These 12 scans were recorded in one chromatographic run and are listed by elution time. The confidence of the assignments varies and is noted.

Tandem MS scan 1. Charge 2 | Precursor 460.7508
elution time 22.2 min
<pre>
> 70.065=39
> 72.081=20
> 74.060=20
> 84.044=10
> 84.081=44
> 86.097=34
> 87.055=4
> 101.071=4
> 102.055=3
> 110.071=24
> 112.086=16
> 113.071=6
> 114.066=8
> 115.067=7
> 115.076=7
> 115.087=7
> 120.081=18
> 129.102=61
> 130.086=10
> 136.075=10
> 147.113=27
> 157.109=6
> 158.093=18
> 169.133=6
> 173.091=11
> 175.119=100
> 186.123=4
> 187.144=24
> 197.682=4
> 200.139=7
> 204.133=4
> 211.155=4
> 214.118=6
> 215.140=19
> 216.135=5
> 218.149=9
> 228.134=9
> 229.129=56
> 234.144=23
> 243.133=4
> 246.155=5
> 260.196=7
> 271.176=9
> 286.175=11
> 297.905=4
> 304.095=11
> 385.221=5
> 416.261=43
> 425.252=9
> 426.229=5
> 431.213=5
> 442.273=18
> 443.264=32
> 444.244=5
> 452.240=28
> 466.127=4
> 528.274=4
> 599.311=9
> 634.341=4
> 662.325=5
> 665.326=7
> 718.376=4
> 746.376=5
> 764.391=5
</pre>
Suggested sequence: RVEE(me)AFR
Confidence in the match: moderate, 80%
Could also be: RVE(me)EAFR (very low, 10%)
Ion assignments for the leading candidate:
72.081: immonium V
84.044: immonium E-H2O
102.055: immonium E
112.086: immonium R-NH3
120.081: immonium F
157.109: y1-H2O
158.093: y1-NH3
175.119: y1
385.221: b3
452.240: parent-NH3(2+)
528.274: b4
599.311: b5
665.326: y5
746.376: b6
764.391: y6

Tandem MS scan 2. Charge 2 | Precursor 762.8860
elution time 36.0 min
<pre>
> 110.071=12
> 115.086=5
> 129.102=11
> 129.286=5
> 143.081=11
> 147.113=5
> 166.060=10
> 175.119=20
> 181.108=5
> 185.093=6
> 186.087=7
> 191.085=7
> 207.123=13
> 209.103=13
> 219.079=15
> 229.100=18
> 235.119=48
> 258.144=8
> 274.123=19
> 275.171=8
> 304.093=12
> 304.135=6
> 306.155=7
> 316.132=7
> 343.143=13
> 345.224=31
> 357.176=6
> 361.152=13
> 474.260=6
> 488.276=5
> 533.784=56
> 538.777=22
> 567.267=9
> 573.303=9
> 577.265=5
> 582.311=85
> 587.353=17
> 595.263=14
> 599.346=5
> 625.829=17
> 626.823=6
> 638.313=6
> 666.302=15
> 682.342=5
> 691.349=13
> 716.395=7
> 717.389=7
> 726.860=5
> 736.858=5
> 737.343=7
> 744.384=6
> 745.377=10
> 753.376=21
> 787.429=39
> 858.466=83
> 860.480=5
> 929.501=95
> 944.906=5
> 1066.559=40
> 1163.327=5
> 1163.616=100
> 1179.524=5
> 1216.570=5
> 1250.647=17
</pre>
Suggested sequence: AAMSPHAAAELEGIR picked at isotope +1
Confidence in the match: very high, 99%
Could also be: none
Ion assignments:
110.071: immonium H
115.086: a2
143.081: b2
175.119: y1
181.108: internal HA-CO
185.093: internal SP
191.085: internal MS-CO
207.123: internal PH-CO
209.103: internal HA
219.079: internal MS
235.119: internal PH
274.123: b3
306.155: internal PHA
316.132: internal MSP
343.143: b4-H2O
345.224: y3
361.152: b4
474.260: y4
533.784: y10(2+)
567.267: a6
573.303: y11-H2O(2+)
582.311: y11(2+)
587.353: y5
595.263: b6
625.829: y12(2+)
666.302: b7
682.342: y13-H2O(2+)
691.349: y13(2+)
716.395: y6
726.860: y14(2+)
737.343: b8
753.376: parent-H2O(2+)
787.429: y7
858.466: y8
929.501: y9
1066.559: y10
1163.616: y11
1250.647: y12

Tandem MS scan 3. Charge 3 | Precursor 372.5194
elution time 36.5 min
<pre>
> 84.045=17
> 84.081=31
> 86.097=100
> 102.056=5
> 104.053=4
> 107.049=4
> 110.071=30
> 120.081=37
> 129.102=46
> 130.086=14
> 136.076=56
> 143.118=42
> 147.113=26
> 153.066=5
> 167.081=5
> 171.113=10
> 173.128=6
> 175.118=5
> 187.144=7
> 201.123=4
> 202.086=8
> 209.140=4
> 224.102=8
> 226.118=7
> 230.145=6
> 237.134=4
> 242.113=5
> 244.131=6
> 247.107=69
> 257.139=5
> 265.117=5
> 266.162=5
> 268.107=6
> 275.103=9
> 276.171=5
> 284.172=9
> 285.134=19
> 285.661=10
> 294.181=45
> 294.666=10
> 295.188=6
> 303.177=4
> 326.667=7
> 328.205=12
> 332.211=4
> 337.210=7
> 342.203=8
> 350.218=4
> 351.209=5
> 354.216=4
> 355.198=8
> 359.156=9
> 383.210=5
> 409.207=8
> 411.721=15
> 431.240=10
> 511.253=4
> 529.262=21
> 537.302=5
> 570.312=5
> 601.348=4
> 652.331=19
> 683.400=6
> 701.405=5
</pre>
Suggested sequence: EYGLDKDFK picked at isotope +1
Confidence in the match: very high, 99%
Could also be: none
Ion assignments:
84.045: immonium E-H2O
84.081: immonium K-NH3
86.097: immonium L/I
102.056: a1
120.081: immonium F
129.102: y1-H2O
130.086: y1-NH3
136.076: immonium Y
143.118: internal GL-CO
147.113: y1
171.113: internal GL
244.131: internal DK
265.117: a2
275.103: b2-H2O
276.171: y2-H2O
294.181: y2
326.667: y5(2+)
359.156: internal DKD
383.210: y6(2+)
409.207: y3
411.721: y7(2+)
537.302: y4
652.331: y5

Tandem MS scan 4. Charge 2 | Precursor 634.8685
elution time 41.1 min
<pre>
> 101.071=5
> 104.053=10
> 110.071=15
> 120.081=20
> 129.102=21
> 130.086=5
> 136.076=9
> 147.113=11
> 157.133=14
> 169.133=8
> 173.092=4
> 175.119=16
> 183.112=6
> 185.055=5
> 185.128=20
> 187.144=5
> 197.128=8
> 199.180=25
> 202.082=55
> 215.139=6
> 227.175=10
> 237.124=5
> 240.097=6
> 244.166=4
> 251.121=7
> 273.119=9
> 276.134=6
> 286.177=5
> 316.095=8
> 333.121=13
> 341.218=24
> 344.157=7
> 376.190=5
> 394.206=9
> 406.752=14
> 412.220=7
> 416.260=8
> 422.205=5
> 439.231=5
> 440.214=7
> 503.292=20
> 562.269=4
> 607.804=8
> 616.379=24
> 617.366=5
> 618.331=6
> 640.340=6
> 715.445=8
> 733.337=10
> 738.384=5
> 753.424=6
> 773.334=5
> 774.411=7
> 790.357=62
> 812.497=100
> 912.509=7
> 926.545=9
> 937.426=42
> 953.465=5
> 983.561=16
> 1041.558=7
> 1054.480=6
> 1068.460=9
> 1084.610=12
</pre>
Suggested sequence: IATGNPVLSGAIR
Confidence in the match: very high, 99%
Could also be: none
Ion assignments:
157.133: a2
175.119: y1
185.128: b2
273.119: internal TGN
286.177: b3
344.157: internal ATGN
406.752: y8(2+)
416.260: y4
439.231: b5-H2O
440.214: b5-NH3
503.292: y5
616.379: y6
715.445: y7
812.497: y8
926.545: y9
983.561: y10
1084.610: y11

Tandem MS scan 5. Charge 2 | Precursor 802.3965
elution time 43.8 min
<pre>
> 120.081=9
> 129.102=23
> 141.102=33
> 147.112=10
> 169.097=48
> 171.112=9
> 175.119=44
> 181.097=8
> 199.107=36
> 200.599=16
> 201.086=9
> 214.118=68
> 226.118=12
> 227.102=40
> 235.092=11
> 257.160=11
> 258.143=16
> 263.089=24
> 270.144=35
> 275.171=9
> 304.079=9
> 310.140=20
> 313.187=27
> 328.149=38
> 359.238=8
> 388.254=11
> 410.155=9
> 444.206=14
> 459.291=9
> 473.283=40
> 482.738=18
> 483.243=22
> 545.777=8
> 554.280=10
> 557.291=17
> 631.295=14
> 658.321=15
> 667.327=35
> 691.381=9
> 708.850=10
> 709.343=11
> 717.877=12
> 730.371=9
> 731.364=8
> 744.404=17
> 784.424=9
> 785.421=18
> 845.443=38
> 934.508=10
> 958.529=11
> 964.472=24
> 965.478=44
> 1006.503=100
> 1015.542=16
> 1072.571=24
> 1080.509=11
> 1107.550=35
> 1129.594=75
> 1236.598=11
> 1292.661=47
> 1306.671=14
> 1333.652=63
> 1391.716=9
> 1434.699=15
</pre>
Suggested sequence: APTPETPSMTMALQK picked at isotope +1
Confidence in the match: very high, 99%
Could also be: none
Ion assignments:
129.102: y1-H2O
141.102: a2
147.112: y1
169.097: b2
257.160: y2-H2O
258.143: y2-NH3
270.144: b3
275.171: y2
310.140: internal TPE-H2O
313.187: internal ALQ
328.149: internal TPE
388.254: y3
459.291: y4
554.280: y10(2+)
658.321: y12-H2O(2+)
667.327: y12(2+)
691.381: y6
708.850: y13-H2O(2+)
709.343: y13-NH3(2+)
1006.503: y9
1107.550: y10
1236.598: y11
1333.652: y12
1434.699: y13

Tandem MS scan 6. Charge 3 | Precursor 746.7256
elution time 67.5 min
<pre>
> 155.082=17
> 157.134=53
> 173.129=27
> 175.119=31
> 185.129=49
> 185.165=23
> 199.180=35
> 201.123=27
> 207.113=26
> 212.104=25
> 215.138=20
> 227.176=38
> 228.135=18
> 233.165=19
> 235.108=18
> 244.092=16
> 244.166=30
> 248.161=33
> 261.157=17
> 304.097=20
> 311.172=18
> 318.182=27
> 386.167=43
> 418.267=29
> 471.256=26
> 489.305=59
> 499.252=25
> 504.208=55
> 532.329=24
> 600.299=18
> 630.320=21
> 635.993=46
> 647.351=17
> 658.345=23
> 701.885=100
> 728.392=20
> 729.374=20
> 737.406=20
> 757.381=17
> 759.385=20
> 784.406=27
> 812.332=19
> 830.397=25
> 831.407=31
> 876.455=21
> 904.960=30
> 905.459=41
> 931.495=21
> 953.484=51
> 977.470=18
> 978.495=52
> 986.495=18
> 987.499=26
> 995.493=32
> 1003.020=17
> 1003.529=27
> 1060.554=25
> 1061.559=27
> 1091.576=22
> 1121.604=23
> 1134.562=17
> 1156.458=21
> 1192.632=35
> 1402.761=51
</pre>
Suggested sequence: AIFPGSFDPLTLGHHDIIMR picked at isotope +1
Confidence in the match: very high, 99%
Could also be: none
Ion assignments:
157.134: a2
175.119: y1
185.129: b2
504.208: internal PGSFD
532.329: y4
630.320: y5-NH3
635.993: y17(3+)
647.351: y5
701.885: y12(2+)
784.406: y6
876.455: y15(2+)
904.960: y16(2+)
905.459: y16(2+)+i
953.484: y17(2+)
978.495: y8
1091.576: y9
1192.632: y10
1402.761: y12

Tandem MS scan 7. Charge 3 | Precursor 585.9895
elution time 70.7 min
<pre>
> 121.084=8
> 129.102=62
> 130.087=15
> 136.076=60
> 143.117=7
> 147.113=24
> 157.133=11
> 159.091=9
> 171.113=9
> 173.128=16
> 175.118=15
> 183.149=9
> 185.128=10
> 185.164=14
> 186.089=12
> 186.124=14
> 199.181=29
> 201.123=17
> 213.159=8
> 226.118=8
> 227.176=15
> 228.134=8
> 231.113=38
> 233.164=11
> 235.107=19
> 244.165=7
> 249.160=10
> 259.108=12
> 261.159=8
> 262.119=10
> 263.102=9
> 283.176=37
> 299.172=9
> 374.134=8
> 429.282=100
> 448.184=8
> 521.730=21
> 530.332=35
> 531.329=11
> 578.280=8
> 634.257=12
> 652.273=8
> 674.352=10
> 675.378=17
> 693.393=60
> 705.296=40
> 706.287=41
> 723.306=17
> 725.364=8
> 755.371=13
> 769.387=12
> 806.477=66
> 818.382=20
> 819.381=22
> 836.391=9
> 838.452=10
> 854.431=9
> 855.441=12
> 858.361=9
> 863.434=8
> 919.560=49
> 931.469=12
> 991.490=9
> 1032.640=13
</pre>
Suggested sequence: QFDFNALLLYTPGKK picked at isotope +1
Confidence in the match: very high, 99%
Could also be: none
Ion assignments:
129.102: y1-H2O
130.087: y1-NH3
136.076: immonium Y
147.113: y1
157.133: internal AL-CO
185.128: internal AL
186.089: internal NA
186.124: internal GK
199.181: internal LL-CO
227.176: internal LL
235.107: internal FD-CO
259.108: b2-NH3
262.119: internal FN
263.102: internal FD
283.176: internal PGK
299.172: internal NAL
374.134: b3-NH3
429.282: y4
448.184: internal DFNA
530.332: y5
634.257: b5-H2O
652.273: b5
675.378: y6-H2O
693.393: y6
705.296: b6-H2O
706.287: b6-NH3
723.306: b6
806.477: y7
818.382: b7-H2O
819.381: b7-H2O+i
836.391: b7
919.560: y8
931.469: b8-H2O
1032.640: y9

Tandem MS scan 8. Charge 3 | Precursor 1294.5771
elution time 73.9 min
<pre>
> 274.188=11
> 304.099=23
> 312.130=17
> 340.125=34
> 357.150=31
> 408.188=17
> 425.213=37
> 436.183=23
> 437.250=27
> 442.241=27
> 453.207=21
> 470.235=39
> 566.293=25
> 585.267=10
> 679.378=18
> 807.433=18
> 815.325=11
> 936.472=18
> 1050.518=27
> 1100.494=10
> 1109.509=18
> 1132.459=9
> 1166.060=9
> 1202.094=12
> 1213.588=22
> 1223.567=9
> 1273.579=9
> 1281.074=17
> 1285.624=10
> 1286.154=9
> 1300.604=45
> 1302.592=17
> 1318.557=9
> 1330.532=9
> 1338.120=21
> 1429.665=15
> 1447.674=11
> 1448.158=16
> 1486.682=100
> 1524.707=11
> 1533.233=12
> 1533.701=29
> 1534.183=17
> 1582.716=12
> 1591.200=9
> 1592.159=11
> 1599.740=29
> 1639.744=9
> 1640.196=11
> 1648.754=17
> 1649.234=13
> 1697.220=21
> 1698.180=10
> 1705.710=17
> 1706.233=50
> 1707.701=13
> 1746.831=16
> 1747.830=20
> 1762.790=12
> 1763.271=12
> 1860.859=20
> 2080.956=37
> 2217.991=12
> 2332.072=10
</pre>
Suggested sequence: AGNNIDDDGN(deam)GYIDDIHGYNFLGESYNEQLEYVR picked at isotope +1
Confidence in the match: high, 90%
Could also be: none
Ion assignments:
274.188: y2
340.125: b4-NH3
357.150: b4
437.250: y3
442.241: a5
453.207: b5-NH3
470.235: b5
566.293: y4
585.267: b6
679.378: y5
807.433: y6
815.325: b8
936.472: y7
1050.518: y8
1100.494: y18-H2O(2+)
1109.509: y18(2+)
1132.459: b21-H2O(2+)
1166.060: y19(2+)
1213.588: y9
1223.567: y20(2+)
1281.074: y21(2+)
1300.604: y10
1429.665: y11
1447.674: y24(2+)
1486.682: y12
1524.707: y26-H2O(2+)
1533.701: y26(2+)
1582.716: y13-NH3
1591.200: y27(2+)
1599.740: y13
1639.744: y28-H2O(2+)
1640.196: y28-NH3(2+)
1697.220: y29-H2O(2+)
1706.233: y29(2+)
1746.831: y14
1747.830: y14+i
1762.790: y30(2+)
1860.859: y15
2080.956: y17
2217.991: y18

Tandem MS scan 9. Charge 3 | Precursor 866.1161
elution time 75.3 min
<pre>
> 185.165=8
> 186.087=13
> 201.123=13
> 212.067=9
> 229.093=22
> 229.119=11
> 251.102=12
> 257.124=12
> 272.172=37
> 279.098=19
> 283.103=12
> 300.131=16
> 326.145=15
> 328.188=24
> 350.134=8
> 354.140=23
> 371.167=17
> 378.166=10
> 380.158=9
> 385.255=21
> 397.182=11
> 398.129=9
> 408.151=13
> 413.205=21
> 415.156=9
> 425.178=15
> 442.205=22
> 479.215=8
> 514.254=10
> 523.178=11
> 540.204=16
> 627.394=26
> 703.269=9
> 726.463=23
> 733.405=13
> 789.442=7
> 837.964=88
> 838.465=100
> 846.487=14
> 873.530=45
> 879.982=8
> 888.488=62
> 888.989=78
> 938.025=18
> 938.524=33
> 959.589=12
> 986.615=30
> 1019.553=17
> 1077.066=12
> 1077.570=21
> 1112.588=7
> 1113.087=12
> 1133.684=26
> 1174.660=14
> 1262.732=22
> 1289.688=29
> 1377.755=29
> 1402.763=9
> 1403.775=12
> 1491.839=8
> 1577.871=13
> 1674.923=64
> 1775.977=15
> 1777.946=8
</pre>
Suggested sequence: AANNADYVTPSLDEFLFVNKLPR picked at isotope +2
Confidence in the match: very high, 99%
Could also be: none
Ion assignments:
186.087: internal AN
201.123: internal VT
229.093: internal NN
229.119: internal LD
251.102: internal DY-CO
257.124: b3
272.172: y2
279.098: internal DY
300.131: internal ANN
350.134: internal ADY
354.140: b4-NH3
371.167: b4
378.166: internal DYV
385.255: y3
413.205: internal PSLD
415.156: internal NNAD
425.178: b5-NH3
442.205: b5
479.215: internal DYVT
540.204: b6-NH3
627.394: y5
703.269: b7-NH3
726.463: y6
789.442: y13(2+)
837.964: y14(2+)
838.465: y14(2+)+i
873.530: y7
879.982: y15-NH3(2+)
888.488: y15(2+)
888.989: y15(2+)+i
938.025: y16(2+)
938.524: y16(2+)+i
986.615: y8
1019.553: y17(2+)
1077.066: y18(2+)
1077.570: y18(2+)+i
1112.588: y19(2+)
1113.087: y19(2+)+i
1133.684: y9
1262.732: y10
1377.755: y11
1577.871: y13
1674.923: y14
1775.977: y15

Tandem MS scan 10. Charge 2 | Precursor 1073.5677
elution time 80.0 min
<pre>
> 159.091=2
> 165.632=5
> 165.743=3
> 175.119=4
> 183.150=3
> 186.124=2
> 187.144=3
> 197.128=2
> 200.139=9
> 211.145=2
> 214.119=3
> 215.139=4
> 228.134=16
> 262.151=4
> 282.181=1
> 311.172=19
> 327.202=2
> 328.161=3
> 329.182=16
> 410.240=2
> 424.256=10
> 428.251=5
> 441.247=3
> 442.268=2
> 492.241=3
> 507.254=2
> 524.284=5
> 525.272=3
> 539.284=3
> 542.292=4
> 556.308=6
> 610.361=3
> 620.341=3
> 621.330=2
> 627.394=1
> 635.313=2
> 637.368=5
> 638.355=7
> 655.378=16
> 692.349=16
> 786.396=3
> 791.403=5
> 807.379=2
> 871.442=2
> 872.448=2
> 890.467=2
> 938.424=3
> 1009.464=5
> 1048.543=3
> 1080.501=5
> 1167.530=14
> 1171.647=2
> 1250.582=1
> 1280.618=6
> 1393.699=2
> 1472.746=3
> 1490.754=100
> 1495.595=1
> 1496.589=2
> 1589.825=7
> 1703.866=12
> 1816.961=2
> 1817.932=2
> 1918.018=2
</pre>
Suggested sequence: NITINVPIISAAMDTVTESR picked at isotope +1
Confidence in the match: very high, 99%
Could also be: none
Ion assignments:
175.119: y1
183.150: internal PI-CO
186.124: internal NV-CO
187.144: internal IT-CO
197.128: internal VP
200.139: a2
211.145: internal PI
214.119: internal NV
215.139: internal IT
228.134: b2
262.151: y2
311.172: b3-H2O
327.202: internal INV
329.182: b3
424.256: b4-H2O
428.251: internal TINV
442.268: b4
492.241: y4
539.284: b5-NH3
556.308: b5
637.368: b6-H2O
638.355: b6-NH3
655.378: b6
807.379: y7
938.424: y8
1009.464: y9
1080.501: y10
1167.530: y11
1280.618: y12
1393.699: y13
1472.746: y14-H2O
1490.754: y14
1589.825: y15
1703.866: y16
1816.961: y17

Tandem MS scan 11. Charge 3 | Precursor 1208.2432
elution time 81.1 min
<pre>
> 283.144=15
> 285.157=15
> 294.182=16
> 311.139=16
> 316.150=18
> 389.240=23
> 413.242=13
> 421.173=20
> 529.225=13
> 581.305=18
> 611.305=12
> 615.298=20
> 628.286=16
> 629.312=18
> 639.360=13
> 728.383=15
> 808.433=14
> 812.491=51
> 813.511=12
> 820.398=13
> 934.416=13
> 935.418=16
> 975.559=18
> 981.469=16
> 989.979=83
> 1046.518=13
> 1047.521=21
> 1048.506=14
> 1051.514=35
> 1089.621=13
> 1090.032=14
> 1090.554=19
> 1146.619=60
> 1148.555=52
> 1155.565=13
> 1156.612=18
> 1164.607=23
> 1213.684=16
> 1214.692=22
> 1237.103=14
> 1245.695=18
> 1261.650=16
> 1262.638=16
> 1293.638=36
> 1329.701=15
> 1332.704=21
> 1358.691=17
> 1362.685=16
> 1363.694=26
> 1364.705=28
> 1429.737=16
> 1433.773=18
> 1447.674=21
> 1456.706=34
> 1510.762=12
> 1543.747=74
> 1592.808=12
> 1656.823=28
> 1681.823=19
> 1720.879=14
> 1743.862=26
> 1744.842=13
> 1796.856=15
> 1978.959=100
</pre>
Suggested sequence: AILDSEVYQEYMSIPSSDYASDKEFIMTLFK picked at isotope +2
Confidence in the match: high, 85%
Could also be: none
Ion assignments:
294.182: y2
316.150: internal LDS
413.242: b4
421.173: internal YQE
611.305: b6-H2O
629.312: b6
639.360: y5
728.383: b7
981.469: y17-NH3(2+)
989.979: y17(2+)
1046.518: y18(2+)
1090.032: y19(2+)
1148.555: b10
1155.565: y20(2+)
1237.103: y21(2+)
1358.691: y11
1429.737: y12
1592.808: y13
1978.959: y17

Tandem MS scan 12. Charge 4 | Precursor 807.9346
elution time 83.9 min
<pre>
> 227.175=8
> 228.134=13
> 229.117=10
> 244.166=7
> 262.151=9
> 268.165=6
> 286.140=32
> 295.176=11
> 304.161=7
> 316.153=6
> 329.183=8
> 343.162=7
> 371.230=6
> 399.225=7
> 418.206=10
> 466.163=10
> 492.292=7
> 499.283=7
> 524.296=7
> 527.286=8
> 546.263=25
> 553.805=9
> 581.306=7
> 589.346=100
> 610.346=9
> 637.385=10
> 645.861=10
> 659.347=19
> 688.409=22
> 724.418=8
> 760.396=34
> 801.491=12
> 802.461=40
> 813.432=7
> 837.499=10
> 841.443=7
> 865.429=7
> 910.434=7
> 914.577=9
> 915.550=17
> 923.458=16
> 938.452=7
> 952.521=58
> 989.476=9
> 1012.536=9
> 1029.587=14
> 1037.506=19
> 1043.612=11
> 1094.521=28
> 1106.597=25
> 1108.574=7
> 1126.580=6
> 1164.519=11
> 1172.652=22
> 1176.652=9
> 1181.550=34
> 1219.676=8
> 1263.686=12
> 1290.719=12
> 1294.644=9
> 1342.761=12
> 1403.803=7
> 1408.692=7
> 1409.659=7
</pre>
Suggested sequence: RPGNVLSIDPGLALNQGNFSFNLNVPFAVR picked at isotope +2
Confidence in the match: high, 85%
Could also be: RPGNVLSIDPGLALNQGN(deam)FSFNLNVPFAVR picked at isotope +1 (very low, 5%); RPGNVLSIDPGLALN(deam)QGNFSFNLNVPFAVR picked at isotope +1 (very low, 5%)
Ion assignments for the leading candidate:
228.134: internal LN
229.117: internal ID
268.165: internal PGL
295.176: y5(2+)
316.153: internal SID
492.292: y4
524.296: b5
553.805: b11(2+)
589.346: y5
610.346: b12(2+)
637.385: b6
645.861: b13(2+)
688.409: y6
724.418: b7
802.461: y7
837.499: b8
915.550: y8
952.521: b9
1029.587: y9
1106.597: b11
1176.652: y10
1219.676: b12
1263.686: y11
1290.719: b13
1403.803: b14

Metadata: The sample was sourced from Maribacter sp. MAR_2009_72. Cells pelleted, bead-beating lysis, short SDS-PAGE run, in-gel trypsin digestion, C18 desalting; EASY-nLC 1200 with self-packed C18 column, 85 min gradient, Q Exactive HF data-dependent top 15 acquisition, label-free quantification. Sample details: strain: MAR_2009_72 (DSM 29384); material: cells; medium: HaHa_100V with 0.3 g/L casamino acids; treatment: galactose; dose: 2 g/L; time: harvest at OD600 0.25. The proteins had been digested by trypsin. Mass spectrometer Q Exactive HF, fragmentation HCD.